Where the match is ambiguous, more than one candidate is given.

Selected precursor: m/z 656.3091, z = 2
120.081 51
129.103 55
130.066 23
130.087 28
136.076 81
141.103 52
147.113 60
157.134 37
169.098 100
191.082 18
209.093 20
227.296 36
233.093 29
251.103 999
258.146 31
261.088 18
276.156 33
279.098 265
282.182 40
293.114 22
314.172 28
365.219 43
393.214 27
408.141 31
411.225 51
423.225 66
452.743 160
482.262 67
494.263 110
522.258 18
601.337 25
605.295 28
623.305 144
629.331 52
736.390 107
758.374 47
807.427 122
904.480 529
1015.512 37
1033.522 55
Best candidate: DYEPAIEAFQ[Deamidated]K
Confidence in the match: 99%
Other possibilities: none
PTMs: deamidation on Q10
Chemical formula: C60H86N12O21
Mass error: +0.5 ppm
Bonds covered: 9 of 10
Residues whose order the peaks leave open: D1-Y2
Fragment annotation: 147.11 (y1+); 276.16 (y2+); 423.23 (y3+); 494.26 (y4+); 623.31 (y5+); 736.39 (y6+); 807.43 (y7+); 904.48 (y8+); 452.74 (y8++); 1033.52 (y9+); 279.10 (b2+); 408.14 (b3+); 129.10 (y1-H2O+); 130.09 (y1-NH3+); 258.15 (y2-H2O+); 605.30 (y5-H2O+); 1015.51 (y9-H2O+); 261.09 (b2-H2O+); 251.10 (a2+); 141.10 (internal PA-CO); 169.10 (internal PA); 282.18 (internal PAI); 293.11 (internal YE); 314.17 (internal AIE); 411.23 (internal EPAI); 482.26 (internal PAIEA); 629.33 (internal PAIEAF); 120.08 (Imm-F); 136.08 (Imm-Y)

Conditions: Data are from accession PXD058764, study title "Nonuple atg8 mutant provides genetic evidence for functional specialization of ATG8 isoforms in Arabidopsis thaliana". Biological source: Arabidopsis thaliana. The protein sample was treated with trypsin for digestion. The mass spectrometer used was Orbitrap Exploris 480, with HCD as the fragmentation method.